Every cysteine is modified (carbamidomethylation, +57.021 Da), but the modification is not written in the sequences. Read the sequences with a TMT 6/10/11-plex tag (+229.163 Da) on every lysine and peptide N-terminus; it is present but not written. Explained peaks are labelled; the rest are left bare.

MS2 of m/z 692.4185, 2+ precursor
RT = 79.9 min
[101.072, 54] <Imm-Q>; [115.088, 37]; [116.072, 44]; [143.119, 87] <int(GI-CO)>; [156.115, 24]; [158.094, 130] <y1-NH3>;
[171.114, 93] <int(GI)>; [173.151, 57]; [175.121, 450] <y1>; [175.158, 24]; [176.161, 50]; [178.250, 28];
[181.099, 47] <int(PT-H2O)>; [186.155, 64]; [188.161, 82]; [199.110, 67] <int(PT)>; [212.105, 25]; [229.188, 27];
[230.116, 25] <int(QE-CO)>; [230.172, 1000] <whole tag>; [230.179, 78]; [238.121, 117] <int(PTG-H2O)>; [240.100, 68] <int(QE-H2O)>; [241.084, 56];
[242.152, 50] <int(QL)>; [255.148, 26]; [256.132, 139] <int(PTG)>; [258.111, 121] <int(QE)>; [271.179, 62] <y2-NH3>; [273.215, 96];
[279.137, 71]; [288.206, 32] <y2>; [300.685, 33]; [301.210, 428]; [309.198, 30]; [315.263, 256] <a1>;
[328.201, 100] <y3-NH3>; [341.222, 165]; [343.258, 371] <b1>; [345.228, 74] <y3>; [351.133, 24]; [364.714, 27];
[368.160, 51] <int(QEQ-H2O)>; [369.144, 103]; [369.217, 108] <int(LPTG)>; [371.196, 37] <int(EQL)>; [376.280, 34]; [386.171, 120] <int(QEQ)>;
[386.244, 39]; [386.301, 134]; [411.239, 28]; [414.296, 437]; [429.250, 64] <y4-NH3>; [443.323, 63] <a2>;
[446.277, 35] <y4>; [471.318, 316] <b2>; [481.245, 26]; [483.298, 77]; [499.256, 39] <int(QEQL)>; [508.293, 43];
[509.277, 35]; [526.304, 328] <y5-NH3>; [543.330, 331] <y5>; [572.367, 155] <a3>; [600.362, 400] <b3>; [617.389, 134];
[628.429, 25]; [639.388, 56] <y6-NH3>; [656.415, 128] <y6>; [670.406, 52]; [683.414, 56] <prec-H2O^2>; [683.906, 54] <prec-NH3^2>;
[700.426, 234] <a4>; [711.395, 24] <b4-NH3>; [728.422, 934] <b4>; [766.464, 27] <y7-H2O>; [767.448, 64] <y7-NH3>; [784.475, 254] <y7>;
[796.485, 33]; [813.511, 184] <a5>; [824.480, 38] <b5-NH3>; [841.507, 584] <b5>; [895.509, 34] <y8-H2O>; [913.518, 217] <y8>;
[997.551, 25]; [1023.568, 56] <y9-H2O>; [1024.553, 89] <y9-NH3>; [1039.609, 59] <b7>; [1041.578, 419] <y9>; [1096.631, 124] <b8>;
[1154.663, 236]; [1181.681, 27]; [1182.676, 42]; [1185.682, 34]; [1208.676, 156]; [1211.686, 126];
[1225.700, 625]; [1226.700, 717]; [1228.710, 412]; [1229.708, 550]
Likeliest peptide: LQEQLPTGIR, probability 0.99
Formula: C58[13C]4H107N16[15N]O18; Calculated monoisotopic mass: 1382.8085 Da; Mass error: +10.1 ppm; Intensity explained: 61%; Bonds covered: 9 of 9; Species: Desulfitobacterium hafniense

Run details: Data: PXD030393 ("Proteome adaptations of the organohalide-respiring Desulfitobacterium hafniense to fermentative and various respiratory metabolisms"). The sample originates from Desulfitobacterium hafniense DCB-2. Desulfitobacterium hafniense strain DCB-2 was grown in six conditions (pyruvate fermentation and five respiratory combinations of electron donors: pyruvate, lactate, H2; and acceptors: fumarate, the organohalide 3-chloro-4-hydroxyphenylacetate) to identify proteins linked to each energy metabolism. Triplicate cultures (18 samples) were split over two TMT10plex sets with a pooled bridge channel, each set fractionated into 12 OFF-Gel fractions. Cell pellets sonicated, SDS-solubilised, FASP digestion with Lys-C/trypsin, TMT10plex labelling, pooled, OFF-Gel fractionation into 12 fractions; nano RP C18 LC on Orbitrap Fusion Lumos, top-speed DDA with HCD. Experimental condition: strain: DCB-2; material: cells; extract: OFF-Gel peptide fraction; fraction: 07. Protein cleavage by trypsin. Peptides were fragmented with HCD and the spectra were recorded on Orbitrap Fusion Lumos.